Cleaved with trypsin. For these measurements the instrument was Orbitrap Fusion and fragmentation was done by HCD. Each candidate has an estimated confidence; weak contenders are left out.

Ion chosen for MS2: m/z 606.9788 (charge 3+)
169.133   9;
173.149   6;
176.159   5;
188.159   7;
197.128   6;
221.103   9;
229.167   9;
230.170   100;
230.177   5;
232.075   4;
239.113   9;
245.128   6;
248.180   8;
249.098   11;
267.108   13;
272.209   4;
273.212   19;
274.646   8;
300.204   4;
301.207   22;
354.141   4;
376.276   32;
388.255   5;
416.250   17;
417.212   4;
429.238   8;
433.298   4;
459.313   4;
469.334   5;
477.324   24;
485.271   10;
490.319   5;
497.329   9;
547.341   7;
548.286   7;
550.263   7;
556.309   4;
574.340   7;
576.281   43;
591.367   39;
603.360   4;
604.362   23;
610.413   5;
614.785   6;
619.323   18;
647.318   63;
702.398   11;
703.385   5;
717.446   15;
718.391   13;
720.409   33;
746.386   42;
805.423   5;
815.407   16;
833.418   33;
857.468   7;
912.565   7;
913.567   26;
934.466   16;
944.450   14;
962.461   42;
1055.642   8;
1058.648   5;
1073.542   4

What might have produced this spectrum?
- (tmt)-WC(cam)AVSEHENTK(tmt) 99%

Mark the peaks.
intact tag (230.170) | internal-C(cam)A (232.075) | internal-EH-CO (239.113) | internal-EH-H2O (249.098) | internal-EH (267.108) | internal-SEH (354.141) | y1 (376.276) | a1 (388.255) | b1 (416.250) | y5 2+ (429.238) | y2-H2O (459.313) | y2 (477.324) | a2 (548.286) | b7 2+ (550.263) | y3-NH3 (574.340) | b2 (576.281) | y3 (591.367) | b8 2+ (614.785) | a3 (619.323) | b3 (647.318) | y4-H2O (702.398) | y4-NH3 (703.385) | a4 (718.391) | y4 (720.409) | b4 (746.386) | a5 (805.423) | b5-H2O (815.407) | b5 (833.418) | y5 (857.468) | a6 (934.466) | b6-H2O (944.450) | b6 (962.461) | y7 (1073.542)
Apparently also in the isolation window: (tmt)-APVIGGGGK(tmt) [z=2] - y2 (433.298) | y3 (490.319) | b3 (497.329) | y4 (547.341) | y5 (604.362) | b4 (610.413) | y6 (717.446) | y8 (913.567)